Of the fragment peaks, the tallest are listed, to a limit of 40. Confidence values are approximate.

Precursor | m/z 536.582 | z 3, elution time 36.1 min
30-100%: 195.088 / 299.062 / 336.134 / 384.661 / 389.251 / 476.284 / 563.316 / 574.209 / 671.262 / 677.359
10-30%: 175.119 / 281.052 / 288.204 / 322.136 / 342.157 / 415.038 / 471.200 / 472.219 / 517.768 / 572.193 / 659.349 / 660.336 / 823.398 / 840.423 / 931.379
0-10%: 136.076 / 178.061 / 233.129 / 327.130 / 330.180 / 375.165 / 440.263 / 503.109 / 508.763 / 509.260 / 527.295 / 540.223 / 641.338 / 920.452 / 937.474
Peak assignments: 175.119: y1 +R; 288.204: y2 +I; 389.251: y3 +T; 476.284: y4 +S; 563.316: y5 +S; 677.359: y6 +N; 840.423: y7 +Y; 937.474: y8 +P; 517.768: y9++ +P; 574.209: b4; 671.262: b5 +P; 336.134: b5++; 384.661: b6++ +P; 931.379: b7 +Y; 659.349: y6-H2O; 660.336: y6-NH3; 330.180: y6-H2O++; 823.398: y7-NH3; 920.452: y8-NH3; 508.763: y9-H2O++; 509.260: y9-NH3++; 327.130: b5-H2O++; 375.165: int(PYN); 472.219: int(PPYN); 136.076: imm Y
Candidates:
1. HFEC[Carbamidomethyl]PPYNSSTIR 99%
Mods: carbamidomethylation on C4 | Cleavages seen: 9 of 12 | Protein match: Lariat debranching enzyme (DBR1, Q9UK59) | Location: 136-148 | Organism: Homo sapiens | Precursor neutral mass: 1606.724 Da | Residues whose order the peaks leave open: H1-C4

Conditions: Species: Homo sapiens. The experiment used HCD for fragmentation.